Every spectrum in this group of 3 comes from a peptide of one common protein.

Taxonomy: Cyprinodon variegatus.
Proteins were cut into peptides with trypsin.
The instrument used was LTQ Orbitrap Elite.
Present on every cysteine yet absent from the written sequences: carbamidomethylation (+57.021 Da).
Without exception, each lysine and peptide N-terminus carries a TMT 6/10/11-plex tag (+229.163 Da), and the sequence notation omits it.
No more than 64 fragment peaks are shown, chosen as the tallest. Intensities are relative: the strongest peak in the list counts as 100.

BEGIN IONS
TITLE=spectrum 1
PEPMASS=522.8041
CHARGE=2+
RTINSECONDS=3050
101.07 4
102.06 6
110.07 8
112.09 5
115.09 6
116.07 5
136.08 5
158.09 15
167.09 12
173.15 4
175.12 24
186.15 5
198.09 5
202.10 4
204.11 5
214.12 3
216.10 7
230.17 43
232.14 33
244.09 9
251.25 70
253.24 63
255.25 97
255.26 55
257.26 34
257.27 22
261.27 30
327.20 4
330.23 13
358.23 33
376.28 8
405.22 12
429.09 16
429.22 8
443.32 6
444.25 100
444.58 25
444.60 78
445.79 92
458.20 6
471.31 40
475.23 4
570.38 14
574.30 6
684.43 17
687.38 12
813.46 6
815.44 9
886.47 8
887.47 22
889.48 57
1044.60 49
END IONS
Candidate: QLVNEGR
Confidence in the match: 99%
Peaks accounted for: 101.07 (imm Q), 102.06 (imm E), 112.09 (imm R-NH3), 158.09 (y1-NH3), 175.12 (y1), 230.17 (whole tag), 232.14 (y2), 330.23 (a1), 358.23 (b1), 443.32 (a2), 458.20 (y4-NH3), 471.31 (b2), 475.23 (y4), 570.38 (b3), 574.30 (y5), 684.43 (b4), 687.38 (y6), 813.46 (b5), 1044.60 (p)

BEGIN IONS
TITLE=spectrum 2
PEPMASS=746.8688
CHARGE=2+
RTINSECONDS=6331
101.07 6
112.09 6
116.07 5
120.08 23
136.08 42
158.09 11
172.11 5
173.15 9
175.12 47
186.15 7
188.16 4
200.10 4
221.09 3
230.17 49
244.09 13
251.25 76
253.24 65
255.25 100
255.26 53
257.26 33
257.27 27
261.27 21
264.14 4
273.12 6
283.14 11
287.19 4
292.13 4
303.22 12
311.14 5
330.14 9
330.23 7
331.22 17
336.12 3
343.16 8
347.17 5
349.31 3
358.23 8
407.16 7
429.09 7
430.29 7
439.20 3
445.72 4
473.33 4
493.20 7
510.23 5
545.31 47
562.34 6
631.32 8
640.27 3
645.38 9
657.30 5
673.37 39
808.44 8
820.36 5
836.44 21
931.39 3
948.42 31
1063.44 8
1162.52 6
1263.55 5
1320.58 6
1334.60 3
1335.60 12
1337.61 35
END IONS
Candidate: TVDQYFYGDR
Confidence in the match: 99%
Peaks accounted for: 101.07 (imm Q), 112.09 (imm R-NH3), 120.08 (imm F), 136.08 (imm Y), 158.09 (y1-NH3), 175.12 (y1), 230.17 (whole tag), 273.12 (y2-NH3), 303.22 (a1), 330.14 (y3-NH3), 331.22 (b1), 336.12 (int. YGD), 343.16 (int. VDQ), 347.17 (y3), 407.16 (int. DQY), 430.29 (b2), 439.20 (int. QYF), 493.20 (y4-NH3), 510.23 (y4), 545.31 (b3), 640.27 (y5-NH3), 645.38 (a4), 657.30 (y5), 673.37 (b4), 808.44 (a5), 820.36 (y6), 836.44 (b5), 931.39 (y7-NH3), 948.42 (y7), 1063.44 (y8), 1162.52 (y9)

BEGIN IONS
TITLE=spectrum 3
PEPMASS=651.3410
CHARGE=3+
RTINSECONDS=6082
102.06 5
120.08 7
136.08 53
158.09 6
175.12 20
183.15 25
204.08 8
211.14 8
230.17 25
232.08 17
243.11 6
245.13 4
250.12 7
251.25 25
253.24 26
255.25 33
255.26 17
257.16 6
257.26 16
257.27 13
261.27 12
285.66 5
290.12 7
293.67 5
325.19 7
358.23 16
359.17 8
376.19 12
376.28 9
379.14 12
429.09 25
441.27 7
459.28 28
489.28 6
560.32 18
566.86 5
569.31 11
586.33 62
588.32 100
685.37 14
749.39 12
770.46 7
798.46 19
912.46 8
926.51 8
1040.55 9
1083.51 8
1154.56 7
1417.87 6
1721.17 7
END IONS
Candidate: QTEPIAGNYYPINSR
Confidence in the match: 99%
Peaks accounted for: 102.06 (imm E), 136.08 (imm Y), 158.09 (y1-NH3), 175.12 (y1), 183.15 (int. PI-CO), 211.14 (int. PI), 230.17 (whole tag), 243.11 (int. AGN), 245.13 (y2-NH3), 293.67 (y5++), 325.19 (int. PIN), 358.23 (b1), 359.17 (y3-NH3), 376.19 (y3), 441.27 (b2-H2O), 459.28 (b2), 489.28 (y4), 560.32 (a3), 569.31 (y5-NH3), 586.33 (y5), 588.32 (b3), 685.37 (b4), 749.39 (y6), 770.46 (a5), 798.46 (b5), 912.46 (y7), 926.51 (b7), 1040.55 (b8), 1154.56 (y10)

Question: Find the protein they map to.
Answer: Alpha-mannosidase (A0A3Q2E2J6).

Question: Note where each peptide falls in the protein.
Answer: TVDQYFYGDR (19-28), QLVNEGR (80-86), QTEPIAGNYYPINSR (706-720).

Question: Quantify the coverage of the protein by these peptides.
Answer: 32 of the 944 residues, or 3%.